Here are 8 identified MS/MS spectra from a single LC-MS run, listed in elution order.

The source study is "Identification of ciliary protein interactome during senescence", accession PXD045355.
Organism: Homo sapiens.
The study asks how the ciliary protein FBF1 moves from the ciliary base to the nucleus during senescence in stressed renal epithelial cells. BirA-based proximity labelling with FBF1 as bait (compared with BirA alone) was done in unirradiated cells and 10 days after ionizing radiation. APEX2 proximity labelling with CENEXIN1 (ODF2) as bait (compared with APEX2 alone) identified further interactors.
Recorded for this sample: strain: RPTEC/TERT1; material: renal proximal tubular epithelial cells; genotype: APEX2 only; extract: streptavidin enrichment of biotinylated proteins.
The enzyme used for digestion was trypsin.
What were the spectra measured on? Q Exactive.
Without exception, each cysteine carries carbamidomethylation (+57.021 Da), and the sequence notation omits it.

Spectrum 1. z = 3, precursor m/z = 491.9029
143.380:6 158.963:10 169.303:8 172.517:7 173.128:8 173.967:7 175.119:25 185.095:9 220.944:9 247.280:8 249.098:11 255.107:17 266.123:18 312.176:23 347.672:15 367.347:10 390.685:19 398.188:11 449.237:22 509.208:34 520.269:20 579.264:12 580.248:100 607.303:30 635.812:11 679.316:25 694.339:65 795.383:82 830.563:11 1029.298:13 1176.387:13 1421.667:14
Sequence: HQDQAVTSSAHHR
Conf.: very high, 99%
Assigned peaks:
143.380 6 unknown
158.963 10 unknown
169.303 8 unknown
172.517 7 unknown
173.128 8 unknown
173.967 7 unknown
175.119 25 y1
185.095 9 unknown
220.944 9 unknown
247.280 8 unknown
249.098 11 b2-NH3
255.107 17 b4(2+)
266.123 18 b2
312.176 23 y2
347.672 15 y6(2+)
367.347 10 unknown
390.685 19 b7(2+)
398.188 11 unknown
449.237 22 y3
509.208 34 b4
520.269 20 y4
579.264 12 unknown
580.248 100 b5
607.303 30 y5
635.812 11 unknown
679.316 25 b6
694.339 65 y6
795.383 82 y7
830.563 11 unknown
1029.298 13 unknown
1176.387 13 unknown
1421.667 14 unknown

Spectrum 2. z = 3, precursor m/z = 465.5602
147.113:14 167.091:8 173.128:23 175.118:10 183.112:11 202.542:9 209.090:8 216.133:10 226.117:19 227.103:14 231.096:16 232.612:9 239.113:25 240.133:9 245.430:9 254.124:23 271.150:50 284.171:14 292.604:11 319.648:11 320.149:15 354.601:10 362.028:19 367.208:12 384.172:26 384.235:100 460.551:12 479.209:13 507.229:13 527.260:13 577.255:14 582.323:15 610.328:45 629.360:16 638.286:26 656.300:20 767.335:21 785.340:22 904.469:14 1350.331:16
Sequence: NRLPEEEENHK
Conf.: very high, 99%
Assigned peaks:
147.113 14 y1
167.091 8 unknown
173.128 23 unknown
175.118 10 unknown
183.112 11 unknown
202.542 9 unknown
209.090 8 internal PE-H2O
216.133 10 unknown
226.117 19 unknown
227.103 14 internal PE
231.096 16 unknown
232.612 9 unknown
239.113 25 unknown
240.133 9 unknown
245.430 9 unknown
254.124 23 b2-NH3
271.150 50 b2
284.171 14 y2
292.604 11 unknown
319.648 11 y5-H2O(2+)
320.149 15 unknown
354.601 10 unknown
362.028 19 unknown
367.208 12 b3-NH3
384.172 26 y6-H2O(2+)
384.235 100 b3
460.551 12 unknown
479.209 13 unknown
507.229 13 unknown
527.260 13 y4
577.255 14 unknown
582.323 15 unknown
610.328 45 b5
629.360 16 unknown
638.286 26 y5-H2O
656.300 20 y5
767.335 21 y6-H2O
785.340 22 y6
904.469 14 unknown
1350.331 16 unknown

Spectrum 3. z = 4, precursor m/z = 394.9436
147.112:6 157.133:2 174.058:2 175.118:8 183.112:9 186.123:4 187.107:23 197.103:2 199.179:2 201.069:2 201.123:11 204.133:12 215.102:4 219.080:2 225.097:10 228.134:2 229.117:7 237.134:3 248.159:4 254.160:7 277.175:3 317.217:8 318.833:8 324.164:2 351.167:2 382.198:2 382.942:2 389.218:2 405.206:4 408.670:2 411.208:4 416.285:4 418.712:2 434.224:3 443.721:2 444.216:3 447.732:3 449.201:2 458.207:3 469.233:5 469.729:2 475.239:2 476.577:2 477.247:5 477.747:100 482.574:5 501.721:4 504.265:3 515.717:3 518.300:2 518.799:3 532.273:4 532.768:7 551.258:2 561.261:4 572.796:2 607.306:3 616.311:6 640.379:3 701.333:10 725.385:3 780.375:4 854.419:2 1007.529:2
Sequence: MDVSHTEHSHVIGK
Conf.: very high, 99%
Assigned peaks:
147.112 6 y1
157.133 2 unknown
174.058 2 unknown
175.118 8 unknown
183.112 9 unknown
186.123 4 y2-H2O
187.107 23 y2-NH3
197.103 2 unknown
199.179 2 unknown
201.069 2 unknown
201.123 11 unknown
204.133 12 y2
215.102 4 unknown
219.080 2 a2
225.097 10 unknown
228.134 2 unknown
229.117 7 unknown
237.134 3 unknown
248.159 4 unknown
254.160 7 unknown
277.175 3 y5(2+)
317.217 8 y3
318.833 8 unknown
324.164 2 internal VSH
351.167 2 unknown
382.198 2 y10(3+)
382.942 2 unknown
389.218 2 y7(2+)
405.206 4 unknown
408.670 2 unknown
411.208 4 y11(3+)
416.285 4 y4
418.712 2 unknown
434.224 3 unknown
443.721 2 unknown
444.216 3 unknown
447.732 3 unknown
449.201 2 unknown
458.207 3 unknown
469.233 5 unknown
469.729 2 unknown
475.239 2 unknown
476.577 2 unknown
477.247 5 unknown
477.747 100 unknown
482.574 5 y13(3+)
501.721 4 unknown
504.265 3 y9(2+)
515.717 3 unknown
518.300 2 unknown
518.799 3 unknown
532.273 4 unknown
532.768 7 unknown
551.258 2 unknown
561.261 4 unknown
572.796 2 y10(2+)
607.306 3 y11-H2O(2+)
616.311 6 y11(2+)
640.379 3 y6
701.333 10 unknown
725.385 3 unknown
780.375 4 unknown
854.419 2 unknown
1007.529 2 y9

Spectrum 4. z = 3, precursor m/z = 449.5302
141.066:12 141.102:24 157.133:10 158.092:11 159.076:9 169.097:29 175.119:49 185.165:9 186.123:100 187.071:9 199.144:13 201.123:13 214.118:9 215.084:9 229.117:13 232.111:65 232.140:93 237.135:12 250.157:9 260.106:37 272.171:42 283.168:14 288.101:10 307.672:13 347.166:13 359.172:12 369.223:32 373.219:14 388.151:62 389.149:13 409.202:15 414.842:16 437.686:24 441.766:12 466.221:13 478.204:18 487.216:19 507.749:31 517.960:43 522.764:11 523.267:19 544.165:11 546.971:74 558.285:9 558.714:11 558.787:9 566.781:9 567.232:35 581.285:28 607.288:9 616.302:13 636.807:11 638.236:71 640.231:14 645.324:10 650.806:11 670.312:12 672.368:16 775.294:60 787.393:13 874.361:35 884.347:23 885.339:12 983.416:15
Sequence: NVCVVHCMDGR
Conf.: very high, 99%
Assigned peaks:
141.066 12 unknown
141.102 24 unknown
157.133 10 unknown
158.092 11 y1-NH3
159.076 9 unknown
169.097 29 unknown
175.119 49 y1
185.165 9 unknown
186.123 100 a2
187.071 9 unknown
199.144 13 internal VV
201.123 13 unknown
214.118 9 b2
215.084 9 unknown
229.117 13 unknown
232.111 65 internal VC-CO
232.140 93 y2
237.135 12 internal VH
250.157 9 unknown
260.106 37 internal VC
272.171 42 unknown
283.168 14 unknown
288.101 10 unknown
307.672 13 unknown
347.166 13 y3
359.172 12 internal VCV
369.223 32 unknown
373.219 14 unknown
388.151 62 y6(2+)
389.149 13 unknown
409.202 15 unknown
414.842 16 unknown
437.686 24 y7(2+)
441.766 12 unknown
466.221 13 unknown
478.204 18 y4
487.216 19 y8(2+)
507.749 31 unknown
517.960 43 unknown
522.764 11 unknown
523.267 19 unknown
544.165 11 internal HCMD
546.971 74 unknown
558.285 9 unknown
558.714 11 unknown
558.787 9 unknown
566.781 9 unknown
567.232 35 y9(2+)
581.285 28 unknown
607.288 9 unknown
616.302 13 unknown
636.807 11 unknown
638.236 71 y5
640.231 14 unknown
645.324 10 unknown
650.806 11 unknown
670.312 12 unknown
672.368 16 unknown
775.294 60 y6
787.393 13 unknown
874.361 35 y7
884.347 23 unknown
885.339 12 unknown
983.416 15 unknown

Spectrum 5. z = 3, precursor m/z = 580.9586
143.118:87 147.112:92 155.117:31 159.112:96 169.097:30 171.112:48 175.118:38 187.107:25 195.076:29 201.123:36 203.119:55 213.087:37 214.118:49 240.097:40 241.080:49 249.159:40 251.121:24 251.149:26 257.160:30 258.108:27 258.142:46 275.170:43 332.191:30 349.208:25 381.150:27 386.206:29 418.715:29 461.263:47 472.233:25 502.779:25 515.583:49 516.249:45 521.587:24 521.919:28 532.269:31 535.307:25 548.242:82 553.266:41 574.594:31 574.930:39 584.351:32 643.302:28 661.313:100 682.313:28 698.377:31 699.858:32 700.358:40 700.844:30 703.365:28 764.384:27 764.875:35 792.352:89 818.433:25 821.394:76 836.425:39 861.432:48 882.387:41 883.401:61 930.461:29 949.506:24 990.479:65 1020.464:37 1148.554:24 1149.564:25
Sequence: VNEHLKDIMEQEQK
Conf.: very high, 99%
Assigned peaks:
143.118 87 unknown
147.112 92 y1
155.117 31 unknown
159.112 96 unknown
169.097 30 unknown
171.112 48 unknown
175.118 38 unknown
187.107 25 unknown
195.076 29 unknown
201.123 36 unknown
203.119 55 unknown
213.087 37 unknown
214.118 49 b2
240.097 40 unknown
241.080 49 unknown
249.159 40 unknown
251.121 24 unknown
251.149 26 unknown
257.160 30 y2-H2O
258.108 27 unknown
258.142 46 y2-NH3
275.170 43 y2
332.191 30 unknown
349.208 25 unknown
381.150 27 internal NEH
386.206 29 y3-H2O
418.715 29 b7(2+)
461.263 47 unknown
472.233 25 unknown
502.779 25 unknown
515.583 49 unknown
516.249 45 unknown
521.587 24 unknown
521.919 28 unknown
532.269 31 y4
535.307 25 unknown
548.242 82 unknown
553.266 41 unknown
574.594 31 unknown
574.930 39 unknown
584.351 32 unknown
643.302 28 y5-H2O
661.313 100 y5
682.313 28 unknown
698.377 31 unknown
699.858 32 y11(2+)
700.358 40 y11(2+) 13C
700.844 30 unknown
703.365 28 unknown
764.384 27 unknown
764.875 35 unknown
792.352 89 y6
818.433 25 unknown
821.394 76 y13(2+)
836.425 39 b7
861.432 48 unknown
882.387 41 unknown
883.401 61 unknown
930.461 29 unknown
949.506 24 b8
990.479 65 unknown
1020.464 37 y8
1148.554 24 y9
1149.564 25 y9 13C

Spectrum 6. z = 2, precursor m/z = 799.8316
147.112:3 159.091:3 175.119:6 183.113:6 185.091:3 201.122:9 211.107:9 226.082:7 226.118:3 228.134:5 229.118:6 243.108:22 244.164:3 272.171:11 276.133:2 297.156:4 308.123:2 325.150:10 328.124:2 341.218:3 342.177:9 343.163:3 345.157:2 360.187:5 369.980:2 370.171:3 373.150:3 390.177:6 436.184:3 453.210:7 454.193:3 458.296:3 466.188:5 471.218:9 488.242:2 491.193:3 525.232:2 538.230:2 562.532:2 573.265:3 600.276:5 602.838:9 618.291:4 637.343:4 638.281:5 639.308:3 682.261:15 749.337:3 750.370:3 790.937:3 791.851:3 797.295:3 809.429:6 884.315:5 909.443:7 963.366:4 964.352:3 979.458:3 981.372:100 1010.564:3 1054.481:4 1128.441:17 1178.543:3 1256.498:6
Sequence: EVNQFPSDSECMR
Conf.: very high, 99%
Assigned peaks:
147.112 3 unknown
159.091 3 unknown
175.119 6 y1
183.113 6 unknown
185.091 3 internal PS
201.122 9 a2
211.107 9 b2-H2O
226.082 7 unknown
226.118 3 unknown
228.134 5 unknown
229.118 6 b2
243.108 22 internal NQ
244.164 3 unknown
272.171 11 unknown
276.133 2 internal QF
297.156 4 unknown
308.123 2 unknown
325.150 10 b3-H2O
328.124 2 unknown
341.218 3 unknown
342.177 9 internal VNQ
343.163 3 b3
345.157 2 unknown
360.187 5 unknown
369.980 2 unknown
370.171 3 unknown
373.150 3 unknown
390.177 6 internal NQF
436.184 3 unknown
453.210 7 b4-H2O
454.193 3 b4-NH3
458.296 3 unknown
466.188 5 y3
471.218 9 b4
488.242 2 unknown
491.193 3 y8(2+)
525.232 2 unknown
538.230 2 unknown
562.532 2 unknown
573.265 3 unknown
600.276 5 b5-H2O
602.838 9 unknown
618.291 4 b5
637.343 4 unknown
638.281 5 unknown
639.308 3 unknown
682.261 15 y5
749.337 3 unknown
750.370 3 unknown
790.937 3 unknown
791.851 3 unknown
797.295 3 y6
809.429 6 unknown
884.315 5 y7
909.443 7 unknown
963.366 4 y8-H2O
964.352 3 y8-NH3
979.458 3 unknown
981.372 100 y8
1010.564 3 unknown
1054.481 4 unknown
1128.441 17 y9
1178.543 3 unknown
1256.498 6 y10

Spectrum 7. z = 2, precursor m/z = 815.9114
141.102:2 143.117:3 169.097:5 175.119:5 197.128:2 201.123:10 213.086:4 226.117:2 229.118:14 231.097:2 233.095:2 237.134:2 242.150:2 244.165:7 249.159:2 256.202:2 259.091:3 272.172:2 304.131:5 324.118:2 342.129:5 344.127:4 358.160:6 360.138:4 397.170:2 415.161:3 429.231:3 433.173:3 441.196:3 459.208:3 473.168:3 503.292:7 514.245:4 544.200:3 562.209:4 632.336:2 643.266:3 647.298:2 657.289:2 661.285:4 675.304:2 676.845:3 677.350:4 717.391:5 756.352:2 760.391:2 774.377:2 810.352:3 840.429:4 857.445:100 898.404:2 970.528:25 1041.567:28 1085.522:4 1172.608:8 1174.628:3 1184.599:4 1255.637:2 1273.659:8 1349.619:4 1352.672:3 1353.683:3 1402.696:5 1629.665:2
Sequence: VEETMALPQEGSLAR
Conf.: very high, 99%
Assigned peaks:
141.102 2 unknown
143.117 3 unknown
169.097 5 unknown
175.119 5 y1
197.128 2 unknown
201.123 10 a2
213.086 4 internal ET-H2O
226.117 2 internal PQ
229.118 14 b2
231.097 2 internal ET
233.095 2 internal TM
237.134 2 unknown
242.150 2 unknown
244.165 7 unknown
249.159 2 unknown
256.202 2 unknown
259.091 3 internal EE
272.172 2 unknown
304.131 5 internal TMA
324.118 2 unknown
342.129 5 internal EET-H2O
344.127 4 unknown
358.160 6 b3
360.138 4 internal EET
397.170 2 unknown
415.161 3 unknown
429.231 3 y8(2+)
433.173 3 internal ETMA
441.196 3 b4-H2O
459.208 3 b4
473.168 3 unknown
503.292 7 y5
514.245 4 unknown
544.200 3 unknown
562.209 4 unknown
632.336 2 y6
643.266 3 unknown
647.298 2 unknown
657.289 2 unknown
661.285 4 b6
675.304 2 unknown
676.845 3 unknown
677.350 4 unknown
717.391 5 unknown
756.352 2 b7-H2O
760.391 2 y7
774.377 2 unknown
810.352 3 unknown
840.429 4 unknown
857.445 100 y8
898.404 2 unknown
970.528 25 y9
1041.567 28 y10
1085.522 4 unknown
1172.608 8 y11
1174.628 3 unknown
1184.599 4 unknown
1255.637 2 y12-H2O
1273.659 8 y12
1349.619 4 unknown
1352.672 3 unknown
1353.683 3 unknown
1402.696 5 y13
1629.665 2 unknown

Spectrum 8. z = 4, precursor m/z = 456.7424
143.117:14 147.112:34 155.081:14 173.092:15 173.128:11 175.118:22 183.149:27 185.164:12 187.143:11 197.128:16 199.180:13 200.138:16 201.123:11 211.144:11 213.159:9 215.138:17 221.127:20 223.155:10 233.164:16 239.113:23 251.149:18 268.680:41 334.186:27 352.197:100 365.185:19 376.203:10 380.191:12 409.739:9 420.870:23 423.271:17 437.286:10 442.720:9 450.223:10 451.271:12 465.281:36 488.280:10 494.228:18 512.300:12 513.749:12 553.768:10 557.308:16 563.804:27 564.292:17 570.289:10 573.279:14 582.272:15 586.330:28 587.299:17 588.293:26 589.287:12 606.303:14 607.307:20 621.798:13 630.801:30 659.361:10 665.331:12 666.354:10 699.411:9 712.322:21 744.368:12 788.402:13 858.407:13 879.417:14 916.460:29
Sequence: ITHLVPGTFNHLESMK
Conf.: very high, 99%
Assigned peaks:
143.117 14 unknown
147.112 34 y1
155.081 14 unknown
173.092 15 unknown
173.128 11 unknown
175.118 22 unknown
183.149 27 unknown
185.164 12 unknown
187.143 11 a2
197.128 16 b2-H2O
199.180 13 unknown
200.138 16 unknown
201.123 11 unknown
211.144 11 unknown
213.159 9 unknown
215.138 17 b2
221.127 20 unknown
223.155 10 unknown
233.164 16 unknown
239.113 23 unknown
251.149 18 unknown
268.680 41 unknown
334.186 27 b3-H2O
352.197 100 b3
365.185 19 y3
376.203 10 unknown
380.191 12 internal HLE
409.739 9 unknown
420.870 23 y11(3+)
423.271 17 unknown
437.286 10 a4
442.720 9 unknown
450.223 10 unknown
451.271 12 unknown
465.281 36 b4
488.280 10 unknown
494.228 18 y4
512.300 12 unknown
513.749 12 unknown
553.768 10 y9(2+)
557.308 16 unknown
563.804 27 unknown
564.292 17 unknown
570.289 10 unknown
573.279 14 y10-H2O(2+)
582.272 15 y10(2+)
586.330 28 unknown
587.299 17 unknown
588.293 26 unknown
589.287 12 unknown
606.303 14 unknown
607.307 20 y5
621.798 13 y11-H2O(2+)
630.801 30 y11(2+)
659.361 10 unknown
665.331 12 unknown
666.354 10 unknown
699.411 9 unknown
712.322 21 unknown
744.368 12 y6
788.402 13 unknown
858.407 13 y7
879.417 14 unknown
916.460 29 unknown